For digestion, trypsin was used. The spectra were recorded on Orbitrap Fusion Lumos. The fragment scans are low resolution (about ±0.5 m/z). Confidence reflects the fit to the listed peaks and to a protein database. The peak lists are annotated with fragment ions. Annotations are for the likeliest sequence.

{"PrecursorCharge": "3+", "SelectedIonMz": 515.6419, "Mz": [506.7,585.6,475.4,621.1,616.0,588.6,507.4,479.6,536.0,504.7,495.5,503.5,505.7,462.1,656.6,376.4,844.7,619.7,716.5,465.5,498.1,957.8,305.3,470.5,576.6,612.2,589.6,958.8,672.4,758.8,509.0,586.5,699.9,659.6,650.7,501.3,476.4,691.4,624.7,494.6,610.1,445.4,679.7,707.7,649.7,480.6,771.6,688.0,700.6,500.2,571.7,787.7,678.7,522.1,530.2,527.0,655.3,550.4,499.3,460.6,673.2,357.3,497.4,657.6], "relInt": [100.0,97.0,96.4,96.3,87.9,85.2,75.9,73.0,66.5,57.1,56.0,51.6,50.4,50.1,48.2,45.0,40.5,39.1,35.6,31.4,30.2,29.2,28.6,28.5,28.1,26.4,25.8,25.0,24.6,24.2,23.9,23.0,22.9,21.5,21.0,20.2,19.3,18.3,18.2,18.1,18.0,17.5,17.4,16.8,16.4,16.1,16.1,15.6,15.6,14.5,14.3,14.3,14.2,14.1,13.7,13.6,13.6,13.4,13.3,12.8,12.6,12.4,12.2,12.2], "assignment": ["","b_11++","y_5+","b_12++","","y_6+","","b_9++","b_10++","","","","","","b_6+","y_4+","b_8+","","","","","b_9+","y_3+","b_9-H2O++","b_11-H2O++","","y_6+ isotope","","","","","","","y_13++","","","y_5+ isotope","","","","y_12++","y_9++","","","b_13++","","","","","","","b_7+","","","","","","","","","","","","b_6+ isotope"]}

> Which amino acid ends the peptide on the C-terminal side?
Lysine (K)

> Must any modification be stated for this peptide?
None.

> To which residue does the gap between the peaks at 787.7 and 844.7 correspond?
The two peaks differ by 57.0; this matches glycine (G), residue mass 57.0.

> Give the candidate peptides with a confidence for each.
KVVTLDMGLLVAGTK
Conf.: 0.99
Other candidates: none